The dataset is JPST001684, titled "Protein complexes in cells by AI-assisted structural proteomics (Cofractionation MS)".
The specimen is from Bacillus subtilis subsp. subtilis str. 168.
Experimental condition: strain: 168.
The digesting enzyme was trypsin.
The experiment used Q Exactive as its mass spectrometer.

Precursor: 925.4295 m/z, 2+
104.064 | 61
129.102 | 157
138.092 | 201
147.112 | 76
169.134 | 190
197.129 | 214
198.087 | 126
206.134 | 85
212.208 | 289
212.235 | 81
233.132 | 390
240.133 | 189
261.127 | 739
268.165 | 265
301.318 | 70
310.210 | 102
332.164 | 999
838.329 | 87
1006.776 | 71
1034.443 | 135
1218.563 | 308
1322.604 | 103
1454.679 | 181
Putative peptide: M(+15.99)IAPVLEELDQEM(+15.99)GDK
P(correct): 0.90
Formula: C77H128N18O30S2; Calculated mass: 1848.8485 Da; Error: -2.2 ppm; Explained intensity: 61%; Cleavages seen: 5 of 15; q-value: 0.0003; Protein's organism: Bacillus subtilis; Precursor neutral mass: 1848.844 Da
Assignments:
129.102,y1-18
147.112,y1
197.129,b2-64
233.132,a2
261.127,b2
268.165,b3-64
310.210,int(PVL)
332.164,b3
838.329,y7
1322.604,y11